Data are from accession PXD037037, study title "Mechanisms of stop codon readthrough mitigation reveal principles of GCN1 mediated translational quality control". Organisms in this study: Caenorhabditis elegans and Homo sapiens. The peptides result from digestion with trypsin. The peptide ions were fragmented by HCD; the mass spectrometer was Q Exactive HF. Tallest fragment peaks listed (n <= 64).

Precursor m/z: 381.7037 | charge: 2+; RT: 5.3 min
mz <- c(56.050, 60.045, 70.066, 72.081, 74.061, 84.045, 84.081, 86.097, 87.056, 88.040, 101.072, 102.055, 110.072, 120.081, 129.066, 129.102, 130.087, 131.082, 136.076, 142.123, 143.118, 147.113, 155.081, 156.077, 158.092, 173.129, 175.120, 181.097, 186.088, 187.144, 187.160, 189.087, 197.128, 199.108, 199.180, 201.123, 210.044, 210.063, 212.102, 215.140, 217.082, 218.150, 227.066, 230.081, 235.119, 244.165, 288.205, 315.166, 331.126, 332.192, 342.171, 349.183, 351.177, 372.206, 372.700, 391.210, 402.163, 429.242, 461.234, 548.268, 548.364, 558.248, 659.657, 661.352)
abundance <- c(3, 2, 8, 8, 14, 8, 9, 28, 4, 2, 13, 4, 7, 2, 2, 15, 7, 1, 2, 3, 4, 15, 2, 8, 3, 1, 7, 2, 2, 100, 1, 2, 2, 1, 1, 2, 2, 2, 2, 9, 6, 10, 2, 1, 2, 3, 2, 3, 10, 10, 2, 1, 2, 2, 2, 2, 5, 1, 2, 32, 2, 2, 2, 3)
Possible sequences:
  TLSENAK (confidence 0.99)
Mods: none
Explained intensity: 74%
Backbone bonds with an ion: 6 of 6
Species: Caenorhabditis elegans
Fragment annotation: [(60.05, "immonium S"), (74.06, "a1"), (84.05, "immonium E-18"), (84.08, "immonium K-17"), (86.10, "immonium L/I"), (87.06, "immonium N"), (102.06, "immonium E"), (129.10, "y1-18"), (130.09, "y1-17"), (147.11, "y1"), (158.09, "internal NA-28"), (186.09, "internal NA"), (187.14, "a2"), (189.09, "internal SE-28"), (197.13, "b2-18"), (201.12, "y2-17"), (215.14, "b2"), (217.08, "internal SE"), (218.15, "y2"), (315.17, "y3-17"), (331.13, "internal SEN"), (332.19, "y3"), (372.70, "precursor-18^2+"), (402.16, "internal SENA"), (461.23, "y4"), (548.27, "y5"), (661.35, "y6")]